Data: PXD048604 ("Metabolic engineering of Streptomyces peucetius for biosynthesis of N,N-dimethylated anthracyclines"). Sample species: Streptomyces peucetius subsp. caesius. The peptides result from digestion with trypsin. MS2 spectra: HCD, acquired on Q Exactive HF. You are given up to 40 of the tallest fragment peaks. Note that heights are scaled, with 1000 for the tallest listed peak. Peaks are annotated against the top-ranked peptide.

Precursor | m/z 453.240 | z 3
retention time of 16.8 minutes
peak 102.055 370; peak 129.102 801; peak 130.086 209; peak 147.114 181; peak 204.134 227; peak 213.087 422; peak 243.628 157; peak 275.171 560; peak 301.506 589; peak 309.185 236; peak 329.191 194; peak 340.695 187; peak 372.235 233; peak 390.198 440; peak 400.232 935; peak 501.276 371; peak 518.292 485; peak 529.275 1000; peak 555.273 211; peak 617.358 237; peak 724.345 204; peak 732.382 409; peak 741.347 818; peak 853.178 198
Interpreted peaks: 147.11 = y1+, 204.13 = y2+, 275.17 = y3+, 390.20 = y4+, 518.29 = y5+, 617.36 = y6+, 309.19 = y6++, 732.38 = y7+, 329.19 = b3+, 400.23 = b4+, 529.28 = b5+, 741.35 = b7+, 129.10 = y1-H2O+, 130.09 = y1-NH3+, 501.28 = y5-NH3+, 372.24 = a4+, 213.09 = internal-PD, 555.27 = internal-PDVKD, 102.06 = imm E
Candidate peptides:
- RATAEPDVKDAGK [0.99]
Monoisotopic mass: 1356.6997 Da; Cleavages seen: 10 of 12; Measured neutral mass: 1356.698 Da; Order taken from the database: R1-T3